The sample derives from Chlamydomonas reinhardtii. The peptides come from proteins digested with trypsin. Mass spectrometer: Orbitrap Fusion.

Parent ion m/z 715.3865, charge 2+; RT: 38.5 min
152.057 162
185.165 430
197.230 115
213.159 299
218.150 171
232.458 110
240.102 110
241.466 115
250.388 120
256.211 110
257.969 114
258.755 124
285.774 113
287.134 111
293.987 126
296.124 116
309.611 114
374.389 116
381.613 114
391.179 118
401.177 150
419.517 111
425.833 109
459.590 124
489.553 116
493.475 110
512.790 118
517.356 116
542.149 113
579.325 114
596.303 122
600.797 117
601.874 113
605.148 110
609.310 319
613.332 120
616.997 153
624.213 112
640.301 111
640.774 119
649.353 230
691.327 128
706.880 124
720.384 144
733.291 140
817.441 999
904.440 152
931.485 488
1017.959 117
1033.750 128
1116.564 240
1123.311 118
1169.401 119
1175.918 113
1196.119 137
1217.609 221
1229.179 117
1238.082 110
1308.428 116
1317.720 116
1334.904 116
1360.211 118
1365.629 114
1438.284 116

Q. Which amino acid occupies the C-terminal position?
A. Lysine, written K.

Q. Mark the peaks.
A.
218.150	y2 +AK
649.353	y7
720.384	y8 +A
817.441	y9 +P
931.485	y10 +N
1116.564	y12 +GQ
1217.609	y13 +T
609.310	y13²⁺
213.159	b2 +LV
613.332	b6
600.797	y13-NH3²⁺
596.303	b6-NH3
185.165	a2
287.134	TGQ internal
401.177	TGQN internal

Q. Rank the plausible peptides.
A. LVTGQNPASSSAVAK, 0.99

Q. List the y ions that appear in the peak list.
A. y2, y7, y8, y9, y10, y12 and y13.